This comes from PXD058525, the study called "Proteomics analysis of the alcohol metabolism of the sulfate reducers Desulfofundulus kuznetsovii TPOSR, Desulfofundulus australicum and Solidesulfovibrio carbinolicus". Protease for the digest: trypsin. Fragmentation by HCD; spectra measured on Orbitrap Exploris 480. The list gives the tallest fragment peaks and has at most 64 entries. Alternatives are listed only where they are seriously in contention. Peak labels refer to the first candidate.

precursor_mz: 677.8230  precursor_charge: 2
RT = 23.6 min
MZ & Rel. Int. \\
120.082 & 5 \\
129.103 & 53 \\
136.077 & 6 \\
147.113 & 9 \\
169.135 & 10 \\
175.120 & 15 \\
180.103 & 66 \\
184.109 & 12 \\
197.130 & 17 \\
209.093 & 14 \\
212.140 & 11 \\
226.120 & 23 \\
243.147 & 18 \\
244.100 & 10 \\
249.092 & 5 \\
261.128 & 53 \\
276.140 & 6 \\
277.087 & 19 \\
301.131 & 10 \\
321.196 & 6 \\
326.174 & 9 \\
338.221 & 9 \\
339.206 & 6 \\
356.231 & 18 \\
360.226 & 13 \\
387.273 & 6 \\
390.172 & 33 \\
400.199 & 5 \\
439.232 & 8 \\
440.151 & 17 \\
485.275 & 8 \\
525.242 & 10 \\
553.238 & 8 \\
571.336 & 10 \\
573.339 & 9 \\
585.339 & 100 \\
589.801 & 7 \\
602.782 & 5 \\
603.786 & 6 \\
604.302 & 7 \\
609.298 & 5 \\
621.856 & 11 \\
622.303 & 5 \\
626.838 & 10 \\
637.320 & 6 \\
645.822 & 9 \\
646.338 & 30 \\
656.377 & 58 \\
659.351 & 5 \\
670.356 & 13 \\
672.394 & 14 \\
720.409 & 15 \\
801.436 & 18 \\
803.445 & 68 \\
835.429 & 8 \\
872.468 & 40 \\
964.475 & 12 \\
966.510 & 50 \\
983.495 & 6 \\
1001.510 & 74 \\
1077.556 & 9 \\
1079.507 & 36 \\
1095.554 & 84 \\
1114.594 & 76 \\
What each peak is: 175.120: y1 +R | 387.273: y3 +VI | 573.339: y5 +AD | 720.409: y6 +F | 835.429: y7 +D | 964.475: y8 +E | 1079.507: y9 +D | 604.302: y10^2 +K | 276.140: b2 +M[Oxidation]K | 485.275: y4-NH3 | 212.140: b2-CH4SO | 645.822: prec-CH4SO^2 | 120.082: immonium F
Proposed sequence: M[Oxidation]KDEDFADVIR - fairly high
Modified residues: oxidation on M1 | Formula: C57H91N15O21S | Theoretical neutral mass: 1353.6235 Da | Share of listed intensity explained: 11% | Source protein: 3-oxoacyl-[acyl-carrier-protein] reductase (fabG, A0A4P6HGW4) | Position in protein: 97-107 | Observed mass: 1353.631 Da | Order not shown by the fragments: A7-D8, V9-I10